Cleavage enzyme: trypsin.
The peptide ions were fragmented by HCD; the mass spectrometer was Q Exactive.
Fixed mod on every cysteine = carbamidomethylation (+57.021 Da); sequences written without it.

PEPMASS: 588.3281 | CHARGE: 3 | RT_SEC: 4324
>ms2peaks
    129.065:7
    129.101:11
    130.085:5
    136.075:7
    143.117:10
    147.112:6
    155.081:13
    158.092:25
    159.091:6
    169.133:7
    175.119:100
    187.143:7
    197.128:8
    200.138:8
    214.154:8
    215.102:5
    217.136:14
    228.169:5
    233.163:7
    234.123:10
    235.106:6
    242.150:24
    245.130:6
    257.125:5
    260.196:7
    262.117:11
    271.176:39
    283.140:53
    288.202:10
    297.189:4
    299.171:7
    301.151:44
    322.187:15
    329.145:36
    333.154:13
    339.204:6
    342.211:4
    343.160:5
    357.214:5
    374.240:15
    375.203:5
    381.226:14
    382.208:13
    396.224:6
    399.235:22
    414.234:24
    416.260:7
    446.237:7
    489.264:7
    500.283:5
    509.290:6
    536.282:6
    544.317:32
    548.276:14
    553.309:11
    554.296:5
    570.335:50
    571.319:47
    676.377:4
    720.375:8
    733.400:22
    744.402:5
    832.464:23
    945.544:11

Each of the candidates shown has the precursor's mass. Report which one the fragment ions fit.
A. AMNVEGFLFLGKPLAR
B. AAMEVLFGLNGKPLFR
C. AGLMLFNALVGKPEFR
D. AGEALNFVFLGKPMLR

Candidate C, AGLMLFNALVGKPEFR.

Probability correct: 99%
Peaks accounted for: 129.065 -> b2; 158.092 -> y1-NH3; 175.119 -> y1; 214.154 -> a3; 242.150 -> b3; 299.171 -> int NAL; 322.187 -> y2; 333.154 -> int FNA; 375.203 -> int LFN; 446.237 -> int LFNA; 500.283 -> y9-NH3++; 548.276 -> y4; 676.377 -> y5; 733.400 -> y6; 832.464 -> y7; 945.544 -> y8